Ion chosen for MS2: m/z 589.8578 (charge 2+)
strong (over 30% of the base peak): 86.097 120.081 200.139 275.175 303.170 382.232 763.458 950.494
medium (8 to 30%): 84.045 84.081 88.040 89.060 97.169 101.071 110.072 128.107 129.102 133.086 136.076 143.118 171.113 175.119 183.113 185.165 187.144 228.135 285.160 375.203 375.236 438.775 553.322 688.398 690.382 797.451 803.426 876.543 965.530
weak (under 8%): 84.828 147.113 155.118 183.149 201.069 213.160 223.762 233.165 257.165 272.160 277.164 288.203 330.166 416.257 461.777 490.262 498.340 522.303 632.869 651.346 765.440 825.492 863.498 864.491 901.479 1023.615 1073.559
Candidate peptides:
- [Acetyl]-LFLPLHQLR (prob. 80%)
Measured neutral mass: 1177.701 Da
Peak identities: 175.119 -> y1, 288.203 -> y2, 553.322 -> y4, 277.164 -> y4²⁺, 876.543 -> y7, 438.775 -> y7²⁺, 1023.615 -> y8, 303.170 -> b2, 416.257 -> b3, 763.458 -> b6, 382.232 -> b6²⁺, 285.160 -> b2-H2O, 128.107 -> a1, 275.175 -> a2, 84.045 -> imm(Q-NH3), 86.097 -> imm(L/I), 101.071 -> imm(Q), 110.072 -> imm(H), 120.081 -> imm(F)

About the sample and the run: Material from Drosophila melanogaster was analysed. Sample conditions: strain: S2R+; material: cells; genotype: control knockdown (lacZ dsRNA). Protease used: trypsin. Run on Q Exactive Plus, fragmented with HCD.